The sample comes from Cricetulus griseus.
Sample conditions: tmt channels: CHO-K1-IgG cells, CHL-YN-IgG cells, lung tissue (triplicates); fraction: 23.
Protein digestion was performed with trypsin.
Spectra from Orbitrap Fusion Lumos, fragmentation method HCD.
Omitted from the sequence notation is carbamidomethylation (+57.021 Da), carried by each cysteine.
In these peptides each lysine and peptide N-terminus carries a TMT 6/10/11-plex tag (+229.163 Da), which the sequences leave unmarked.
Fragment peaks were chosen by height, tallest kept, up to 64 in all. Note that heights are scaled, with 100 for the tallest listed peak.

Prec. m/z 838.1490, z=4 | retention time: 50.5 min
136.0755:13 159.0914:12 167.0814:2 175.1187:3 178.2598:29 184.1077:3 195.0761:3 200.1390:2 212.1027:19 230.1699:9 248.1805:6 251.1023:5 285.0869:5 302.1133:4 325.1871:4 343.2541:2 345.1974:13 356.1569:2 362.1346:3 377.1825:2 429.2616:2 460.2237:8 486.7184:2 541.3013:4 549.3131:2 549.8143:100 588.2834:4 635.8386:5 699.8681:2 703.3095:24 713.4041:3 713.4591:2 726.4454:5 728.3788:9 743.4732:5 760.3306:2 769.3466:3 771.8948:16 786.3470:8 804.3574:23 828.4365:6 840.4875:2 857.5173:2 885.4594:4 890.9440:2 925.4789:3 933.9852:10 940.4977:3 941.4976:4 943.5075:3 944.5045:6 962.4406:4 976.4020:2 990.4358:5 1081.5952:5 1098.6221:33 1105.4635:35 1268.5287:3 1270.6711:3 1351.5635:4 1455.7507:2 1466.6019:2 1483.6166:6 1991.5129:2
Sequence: N[+0.9840]DQDTWDYTNPNLSGQGDPGSNPNKR
Match confidence: near certain
Could also be: none close
Chemical formula: C135[13C]8H215N39[15N]2O52; Calculated mass: 3348.5649 Da; Precursor error: +0.6 ppm; Bonds covered: 19 of 25
Annotated peaks:
136.0755 13 imm Y
159.0914 12 imm W
167.0814 2 ?
175.1187 3 y1
178.2598 29 ?
184.1077 3 NP-CO internal
195.0761 3 ?
200.1390 2 ?
212.1027 19 NP internal
230.1699 9 whole tag
248.1805 6 ?
251.1023 5 ?
285.0869 5 ?
302.1133 4 WD internal
325.1871 4 PNL internal
343.2541 2 ?
345.1974 13 b1
356.1569 2 PGSN internal
362.1346 3 ?
377.1825 2 ?
429.2616 2 y5++
460.2237 8 b2
486.7184 2 ?
541.3013 4 y8-NH3++
549.3131 2 ?
549.8143 100 y8++
588.2834 4 b3
635.8386 5 y10++
699.8681 2 y11++
703.3095 24 b4
713.4041 3 ?
713.4591 2 ?
726.4454 5 y4-NH3
728.3788 9 y12++
743.4732 5 y4
760.3306 2 ?
769.3466 3 ?
771.8948 16 y13++
786.3470 8 b5-H2O
804.3574 23 b5
828.4365 6 y14++
840.4875 2 y5-NH3
857.5173 2 y5
885.4594 4 y15++
890.9440 2 ?
925.4789 3 y16-NH3++
933.9852 10 y16++
940.4977 3 ?
941.4976 4 ?
943.5075 3 ?
944.5045 6 ?
962.4406 4 a6
976.4020 2 ?
990.4358 5 b6
1081.5952 5 y8-NH3
1098.6221 33 y8
1105.4635 35 b7
1268.5287 3 b8
1270.6711 3 y10
1351.5635 4 b9-H2O
1455.7507 2 y12
1466.6019 2 b10-NH3
1483.6166 6 b10
1991.5129 2 ?